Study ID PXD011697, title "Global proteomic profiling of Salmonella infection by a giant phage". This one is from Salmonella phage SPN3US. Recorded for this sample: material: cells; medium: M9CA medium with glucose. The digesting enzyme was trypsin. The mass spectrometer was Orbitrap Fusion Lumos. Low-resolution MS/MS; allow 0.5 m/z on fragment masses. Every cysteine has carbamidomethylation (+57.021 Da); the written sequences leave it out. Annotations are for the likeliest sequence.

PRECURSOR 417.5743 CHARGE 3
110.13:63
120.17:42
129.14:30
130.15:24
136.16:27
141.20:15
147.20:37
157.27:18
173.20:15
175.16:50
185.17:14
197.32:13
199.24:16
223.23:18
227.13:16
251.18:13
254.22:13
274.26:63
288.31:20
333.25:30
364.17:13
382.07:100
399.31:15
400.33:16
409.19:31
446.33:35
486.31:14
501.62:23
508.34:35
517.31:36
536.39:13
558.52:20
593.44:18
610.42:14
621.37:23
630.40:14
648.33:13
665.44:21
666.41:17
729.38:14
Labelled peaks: immonium H at 110.13; y1 at 147.20; y5 at 517.31; y4 at 446.33; b5 at 508.34; b4 at 409.19; y1-18 at 129.14; y3 at 333.25; b6 at 621.37; y6 at 630.40; y9(2+) at 486.31
Best match: AAHEVLLALGEK
Match confidence: 99%
Modifications: none
Calculated mass: 1249.7030 Da
Error: -1.6 ppm
Intensity explained: 34%
Backbone bonds with an ion: 8 of 11
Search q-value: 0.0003
Order not fixed by the main ion series: A1-H3, G10-E11